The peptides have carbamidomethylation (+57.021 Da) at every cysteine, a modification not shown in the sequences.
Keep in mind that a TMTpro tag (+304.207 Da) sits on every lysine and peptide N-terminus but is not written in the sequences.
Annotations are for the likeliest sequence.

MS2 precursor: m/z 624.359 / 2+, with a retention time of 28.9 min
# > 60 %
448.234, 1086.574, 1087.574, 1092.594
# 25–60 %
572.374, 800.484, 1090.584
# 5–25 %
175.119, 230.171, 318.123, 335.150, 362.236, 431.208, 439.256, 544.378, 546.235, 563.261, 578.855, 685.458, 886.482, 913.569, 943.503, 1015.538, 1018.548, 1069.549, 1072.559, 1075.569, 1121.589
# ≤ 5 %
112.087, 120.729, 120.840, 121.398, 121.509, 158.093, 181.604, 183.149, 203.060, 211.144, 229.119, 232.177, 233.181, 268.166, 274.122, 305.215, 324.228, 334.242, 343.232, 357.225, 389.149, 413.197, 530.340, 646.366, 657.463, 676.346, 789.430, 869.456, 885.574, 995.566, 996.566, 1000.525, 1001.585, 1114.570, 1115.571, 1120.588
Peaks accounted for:
| m/z | ion |
|---|---|
| 112.09 | imm R-NH3 |
| 158.09 | y1-NH3 |
| 175.12 | y1 |
| 183.15 | PL-CO internal |
| 211.14 | PL internal |
| 229.12 | ID internal |
| 274.12 | LC internal |
| 305.22 | intact tag |
| 318.12 | y2-NH3 |
| 324.23 | PLI internal |
| 334.24 | a1 |
| 335.15 | y2 |
| 362.24 | b1 |
| 389.15 | DLC internal |
| 431.21 | y3-NH3 |
| 439.26 | PLID internal |
| 448.23 | y3 |
| 544.38 | a3 |
| 546.24 | y4-NH3 |
| 563.26 | y4 |
| 572.37 | b3 |
| 657.46 | a4 |
| 676.35 | y5 |
| 685.46 | b4 |
| 789.43 | y6 |
| 800.48 | b5 |
| 869.46 | y7-NH3 |
| 885.57 | a6 |
| 886.48 | y7 |
| 913.57 | b6 |
Candidates, best first:
1. GPLIDLCR: 0.99
Theoretical neutral mass: 1246.7028 Da
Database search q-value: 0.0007
Protein: Threonine--tRNA ligase 1, cytoplasmic (Tars1, Q9D0R2)
Precursor neutral mass: 1246.703 Da
Termini: one end was not made by the enzyme
Order taken from the database: none

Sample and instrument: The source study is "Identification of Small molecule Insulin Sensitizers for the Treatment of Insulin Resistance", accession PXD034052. Sample origin: Mus musculus. The sample: multiplex: pooled TMTpro-16plex channels of mixed experimental conditions. The protease used was trypsin. Recorded with HCD fragmentation (instrument: Orbitrap Eclipse).